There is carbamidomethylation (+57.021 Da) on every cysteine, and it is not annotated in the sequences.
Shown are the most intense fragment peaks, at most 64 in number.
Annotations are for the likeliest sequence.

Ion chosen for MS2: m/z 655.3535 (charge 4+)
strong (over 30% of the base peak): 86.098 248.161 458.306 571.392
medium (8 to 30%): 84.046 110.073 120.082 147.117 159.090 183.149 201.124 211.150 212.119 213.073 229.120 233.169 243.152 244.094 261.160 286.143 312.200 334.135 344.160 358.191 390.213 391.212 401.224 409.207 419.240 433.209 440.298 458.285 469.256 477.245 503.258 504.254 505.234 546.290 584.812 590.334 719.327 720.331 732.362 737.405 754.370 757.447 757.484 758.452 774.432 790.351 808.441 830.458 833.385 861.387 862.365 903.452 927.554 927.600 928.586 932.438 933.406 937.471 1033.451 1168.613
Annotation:
  248.161 y2 +TK
  458.306 y4 +PL
  571.392 y5 +L
  757.447 y6 +W
  927.554 y8 +GL
  229.120 b2 +VE
  286.143 b3 +G
  433.209 b4 +F
  546.290 b5 +L
  754.370 b13^2
  201.124 a2
  84.046 imm. E-H2O
  86.098 imm. L/I
  120.082 imm. F
  159.090 imm. W
Best hit: VEGFLTPNKYDNEAIGLWLPLTK (90%)
Formula: C123H188N28O35
Monoisotopic mass: 2617.3792 Da
Precursor error: +2.2 ppm
Matched intensity: 37%
Backbone bonds with an ion: 10 of 22
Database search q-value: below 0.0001
Observed mass: 2617.385 Da

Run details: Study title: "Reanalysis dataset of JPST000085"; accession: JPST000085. The sample is from Homo sapiens. Conditions of this sample: strain: 585A1 induced pluripotent stem cell line; material: cells. Digest: trypsin. The experiment used TripleTOF 5600 as its mass spectrometer.